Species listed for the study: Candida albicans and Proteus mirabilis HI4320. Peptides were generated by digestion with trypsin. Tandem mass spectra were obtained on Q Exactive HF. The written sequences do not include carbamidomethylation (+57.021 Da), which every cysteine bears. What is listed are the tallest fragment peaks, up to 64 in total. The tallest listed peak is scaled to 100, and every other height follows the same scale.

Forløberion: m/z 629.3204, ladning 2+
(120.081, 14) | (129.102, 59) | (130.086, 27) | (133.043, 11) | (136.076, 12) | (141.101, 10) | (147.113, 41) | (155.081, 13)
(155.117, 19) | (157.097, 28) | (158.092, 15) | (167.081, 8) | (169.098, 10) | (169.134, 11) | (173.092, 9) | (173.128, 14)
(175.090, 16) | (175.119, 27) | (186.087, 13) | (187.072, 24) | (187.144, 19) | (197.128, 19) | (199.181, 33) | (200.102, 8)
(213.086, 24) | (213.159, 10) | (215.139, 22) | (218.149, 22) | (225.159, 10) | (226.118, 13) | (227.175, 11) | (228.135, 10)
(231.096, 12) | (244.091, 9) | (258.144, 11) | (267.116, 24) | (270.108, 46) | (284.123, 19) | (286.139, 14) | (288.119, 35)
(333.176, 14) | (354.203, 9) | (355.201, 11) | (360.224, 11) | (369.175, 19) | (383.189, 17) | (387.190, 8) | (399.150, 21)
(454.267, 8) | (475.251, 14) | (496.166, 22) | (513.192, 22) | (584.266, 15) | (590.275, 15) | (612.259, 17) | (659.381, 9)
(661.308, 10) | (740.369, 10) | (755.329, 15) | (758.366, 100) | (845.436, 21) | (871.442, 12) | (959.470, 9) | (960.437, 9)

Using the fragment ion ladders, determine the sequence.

Precursor m/z 629.3204 at 2+ works out to 1256.626 Da neutral mass.

y series, read from the C-terminus, starting from water plus a proton (19.018):
y1 147.113: +128.095 = K
y3 360.224: +213.111 = a gap that may be G + R, or N + V (this step gives no order)
y4 475.251: +115.027 = D
y5 590.275: +115.024 = D
y6 661.308: +71.033 = A
y7 758.366: +97.058 = P
y8 871.442: +113.076 = L/I
Whole peptide (MH+) minus the last y ion: 386.19 = an open gap

b series, N-terminal residue first, counted from a proton (1.007):
b(n) 157.097: +156.090 = a gap that may be R, or G + V (this step gives no order)
b(n) 286.139: +129.042 = E
b(n) 387.190: +101.051 = T

From these steps alone: <gap 156.090>ETLPADD<gap 213.111>K. L is written for L/I.

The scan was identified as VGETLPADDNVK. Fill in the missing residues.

VG accounts for the 156.090 gap (calc. 156.090).
NV accounts for the 213.111 gap (calc. 213.111).
The whole peptide comes to 1256.625 Da, against 1256.626 measured.

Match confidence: 99%
Peak assignments: y1 at 147.113 | y3 at 360.224 | y4 at 475.251 | y5 at 590.275 | y6 at 661.308 | y7 at 758.366 | y8 at 871.442 | b2 at 157.097 | b3 at 286.139 | b4 at 387.190 | y1-NH3 at 130.086 | b4-H2O at 369.175 | a2 at 129.102 | a3 at 258.144 | int GET-H2O at 270.108 | int PAD at 284.123 | int GET at 288.119 | int PADD at 399.150 | int PADDN at 513.192 | int PADDNV at 612.259